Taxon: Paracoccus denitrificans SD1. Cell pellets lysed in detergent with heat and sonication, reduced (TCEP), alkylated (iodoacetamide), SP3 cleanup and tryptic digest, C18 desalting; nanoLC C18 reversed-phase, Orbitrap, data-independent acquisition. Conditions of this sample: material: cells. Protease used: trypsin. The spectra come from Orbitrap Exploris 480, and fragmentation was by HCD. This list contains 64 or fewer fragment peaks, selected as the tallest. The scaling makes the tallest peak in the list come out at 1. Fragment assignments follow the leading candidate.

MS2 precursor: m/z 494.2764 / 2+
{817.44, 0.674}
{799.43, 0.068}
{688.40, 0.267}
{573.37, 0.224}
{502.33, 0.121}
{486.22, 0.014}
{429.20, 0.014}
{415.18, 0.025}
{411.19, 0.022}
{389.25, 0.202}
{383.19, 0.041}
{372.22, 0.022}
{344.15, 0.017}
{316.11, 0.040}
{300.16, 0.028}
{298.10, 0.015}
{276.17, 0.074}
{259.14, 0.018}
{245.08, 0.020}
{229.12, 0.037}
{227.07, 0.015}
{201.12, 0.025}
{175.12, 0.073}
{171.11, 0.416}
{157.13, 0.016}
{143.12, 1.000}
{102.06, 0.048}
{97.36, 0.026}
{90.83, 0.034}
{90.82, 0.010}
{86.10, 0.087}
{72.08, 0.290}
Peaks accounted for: 175.12 -> y1 +R | 276.17 -> y2 +T | 389.25 -> y3 +L | 502.33 -> y4 +I | 573.37 -> y5 +A | 688.40 -> y6 +D | 817.44 -> y7 +E | 171.11 -> b2 +AV | 300.16 -> b3 +E | 415.18 -> b4 +D | 486.22 -> b5 +A | 259.14 -> y2-NH3 | 372.22 -> y3-NH3 | 799.43 -> y7-H2O | 143.12 -> a2 | 201.12 -> internal-VE-CO | 227.07 -> internal-ED-H2O | 229.12 -> internal-VE | 245.08 -> internal-ED | 298.10 -> internal-EDA-H2O | 316.11 -> internal-EDA | 344.15 -> internal-VED | 429.20 -> internal-EDAI | 72.08 -> immonium V | 86.10 -> immonium L/I | 102.06 -> immonium E
Putative peptide: AVEDAILTR [99%]
PTMs: none | Elemental formula: C42H74N12O15 | Calculated mass: 986.5397 Da | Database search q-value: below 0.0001 | Protein: DUF3576 domain-containing protein (Pden_2764, A1B5Q4) | Location: 150-158 | Precursor neutral mass: 986.538 Da